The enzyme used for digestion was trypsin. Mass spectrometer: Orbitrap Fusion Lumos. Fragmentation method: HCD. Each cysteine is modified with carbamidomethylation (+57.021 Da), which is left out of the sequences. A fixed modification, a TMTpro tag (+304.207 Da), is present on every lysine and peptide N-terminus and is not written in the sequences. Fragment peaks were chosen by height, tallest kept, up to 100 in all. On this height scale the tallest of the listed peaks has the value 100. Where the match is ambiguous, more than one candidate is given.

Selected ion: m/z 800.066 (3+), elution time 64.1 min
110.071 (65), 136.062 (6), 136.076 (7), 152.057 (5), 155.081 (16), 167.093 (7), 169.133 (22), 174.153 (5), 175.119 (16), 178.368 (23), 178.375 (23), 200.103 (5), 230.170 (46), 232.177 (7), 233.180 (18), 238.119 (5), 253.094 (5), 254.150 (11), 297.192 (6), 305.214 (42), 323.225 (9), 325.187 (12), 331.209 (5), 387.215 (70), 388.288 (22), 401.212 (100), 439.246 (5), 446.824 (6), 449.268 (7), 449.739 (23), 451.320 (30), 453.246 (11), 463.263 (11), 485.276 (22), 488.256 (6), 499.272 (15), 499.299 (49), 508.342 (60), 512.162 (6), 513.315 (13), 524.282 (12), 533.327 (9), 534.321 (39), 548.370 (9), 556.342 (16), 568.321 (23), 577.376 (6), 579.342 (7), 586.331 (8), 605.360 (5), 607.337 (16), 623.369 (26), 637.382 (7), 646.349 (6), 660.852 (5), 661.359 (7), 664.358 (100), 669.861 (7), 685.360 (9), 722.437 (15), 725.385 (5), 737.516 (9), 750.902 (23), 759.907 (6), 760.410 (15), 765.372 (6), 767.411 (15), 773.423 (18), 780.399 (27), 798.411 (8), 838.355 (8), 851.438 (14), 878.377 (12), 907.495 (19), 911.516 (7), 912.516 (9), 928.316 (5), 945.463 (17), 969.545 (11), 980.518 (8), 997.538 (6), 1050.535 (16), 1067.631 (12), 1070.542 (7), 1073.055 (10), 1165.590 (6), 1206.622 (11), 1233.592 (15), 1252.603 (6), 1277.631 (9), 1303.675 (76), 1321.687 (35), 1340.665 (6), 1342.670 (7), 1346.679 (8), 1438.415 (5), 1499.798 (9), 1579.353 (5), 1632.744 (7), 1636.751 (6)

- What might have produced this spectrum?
  GSGTGHPVPGVAQAPDS[+79.9663]PAGVR [near certain, 99%]

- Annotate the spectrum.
  110.071 (imm H) | 175.119 (y1) | 254.150 (int VPG) | 305.214 (tag ion) | 325.187 (int PGVA) | 331.209 (y3) | 401.212 (b6^2) | 449.268 (b2) | 449.739 (b7^2) | 453.246 (int PGVAQ) | 499.272 (b8^2) | 499.299 (y5) | 524.282 (int PGVAQA) | 568.321 (y6-H3PO4) | 579.342 (a4) | 607.337 (b4) | 646.349 (b5-H2O) | 661.359 (b12^2) | 664.358 (b5) | 725.385 (b13^2) | 767.411 (parent-H3PO4^3) | 780.399 (y8-H3PO4) | 851.438 (y9-H3PO4) | 878.377 (y8) | 969.545 (a8) | 997.538 (b8) | 1050.535 (y11-H3PO4) | 1206.622 (y13-H3PO4) | 1303.675 (y14-H3PO4) | 1499.798 (y16-H3PO4)

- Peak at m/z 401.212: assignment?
  m/z 401.212 corresponds to b6^2, i.e. the first 6 residues (GSGTGH), charge 2+.